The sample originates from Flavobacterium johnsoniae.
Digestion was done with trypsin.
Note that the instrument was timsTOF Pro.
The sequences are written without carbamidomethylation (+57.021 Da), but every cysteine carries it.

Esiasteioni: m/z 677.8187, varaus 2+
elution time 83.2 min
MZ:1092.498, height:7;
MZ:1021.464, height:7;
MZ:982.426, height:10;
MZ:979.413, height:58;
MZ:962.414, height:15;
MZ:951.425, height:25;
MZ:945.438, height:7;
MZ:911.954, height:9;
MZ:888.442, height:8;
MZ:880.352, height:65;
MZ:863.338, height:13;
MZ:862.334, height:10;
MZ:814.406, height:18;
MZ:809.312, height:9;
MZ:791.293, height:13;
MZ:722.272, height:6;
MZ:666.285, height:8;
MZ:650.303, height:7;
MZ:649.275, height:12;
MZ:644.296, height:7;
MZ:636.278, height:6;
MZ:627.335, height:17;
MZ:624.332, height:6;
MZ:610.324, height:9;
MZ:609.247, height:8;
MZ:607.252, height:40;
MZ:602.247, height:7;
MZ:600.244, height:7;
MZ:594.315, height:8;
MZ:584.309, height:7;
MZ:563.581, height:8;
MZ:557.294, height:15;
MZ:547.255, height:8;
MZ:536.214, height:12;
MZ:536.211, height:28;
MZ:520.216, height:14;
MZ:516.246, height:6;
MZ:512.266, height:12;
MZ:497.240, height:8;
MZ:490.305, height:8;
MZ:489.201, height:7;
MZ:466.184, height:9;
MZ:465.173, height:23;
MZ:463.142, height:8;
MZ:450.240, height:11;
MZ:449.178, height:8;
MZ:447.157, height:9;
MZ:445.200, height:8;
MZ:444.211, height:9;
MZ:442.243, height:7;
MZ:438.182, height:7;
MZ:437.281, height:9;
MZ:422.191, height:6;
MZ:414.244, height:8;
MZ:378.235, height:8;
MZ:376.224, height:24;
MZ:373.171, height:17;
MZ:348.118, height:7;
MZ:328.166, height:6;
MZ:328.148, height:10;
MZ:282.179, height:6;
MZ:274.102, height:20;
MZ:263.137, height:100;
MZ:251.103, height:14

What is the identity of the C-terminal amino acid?
Phenylalanine (F)

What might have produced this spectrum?
  DYWAASDAVLPF 99%

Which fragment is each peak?
263.137 y2
376.224 y3
465.173 b3
536.214 b4
607.252 b5
809.312 b7
880.352 b8
979.413 b9
1092.498 b10
791.293 b7-H2O
862.334 b8-H2O
251.103 a2
951.425 a9
274.102 internal ASD
373.171 internal SDAV